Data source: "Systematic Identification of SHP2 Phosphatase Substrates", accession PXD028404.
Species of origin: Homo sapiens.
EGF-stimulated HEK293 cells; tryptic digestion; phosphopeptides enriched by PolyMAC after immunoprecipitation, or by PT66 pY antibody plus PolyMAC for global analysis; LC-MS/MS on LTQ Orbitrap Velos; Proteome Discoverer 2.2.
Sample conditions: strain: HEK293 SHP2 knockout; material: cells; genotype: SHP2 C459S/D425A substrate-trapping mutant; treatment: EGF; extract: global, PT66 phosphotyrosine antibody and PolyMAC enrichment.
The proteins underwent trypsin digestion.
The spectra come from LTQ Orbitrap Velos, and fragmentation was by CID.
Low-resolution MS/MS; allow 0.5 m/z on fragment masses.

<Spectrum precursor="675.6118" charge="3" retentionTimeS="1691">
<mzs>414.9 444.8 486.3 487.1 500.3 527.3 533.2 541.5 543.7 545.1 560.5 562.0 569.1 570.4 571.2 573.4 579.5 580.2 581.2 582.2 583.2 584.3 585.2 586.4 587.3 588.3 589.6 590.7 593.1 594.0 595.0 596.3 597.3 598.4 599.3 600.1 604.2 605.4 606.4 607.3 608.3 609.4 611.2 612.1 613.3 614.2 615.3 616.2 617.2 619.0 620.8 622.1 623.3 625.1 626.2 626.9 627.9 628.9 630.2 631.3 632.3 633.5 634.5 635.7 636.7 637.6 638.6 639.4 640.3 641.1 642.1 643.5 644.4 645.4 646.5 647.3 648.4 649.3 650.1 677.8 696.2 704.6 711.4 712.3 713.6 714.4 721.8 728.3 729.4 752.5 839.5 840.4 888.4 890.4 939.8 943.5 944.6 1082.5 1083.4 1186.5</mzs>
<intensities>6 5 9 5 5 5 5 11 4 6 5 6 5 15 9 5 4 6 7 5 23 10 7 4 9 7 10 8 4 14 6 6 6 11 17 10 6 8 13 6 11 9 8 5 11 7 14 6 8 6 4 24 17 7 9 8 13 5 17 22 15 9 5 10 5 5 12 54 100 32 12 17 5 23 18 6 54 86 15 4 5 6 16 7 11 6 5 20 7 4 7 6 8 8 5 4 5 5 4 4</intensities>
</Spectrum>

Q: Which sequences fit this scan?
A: {"INEELESQY(+79.97)QQSM(+15.99)DSK": 0.95}

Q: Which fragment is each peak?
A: b4 = 486.3, y5 = 583.2, y5 isotope = 584.3, b9 2+ = 594.0, b5 = 599.3, y10-H2O 2+ = 640.3, y10 2+ = 649.3, y6 or b6-NH3 = 711.4, b6 = 728.3, b6 isotope = 729.4, b8 = 943.5, y8 = 1082.5, b9 = 1186.5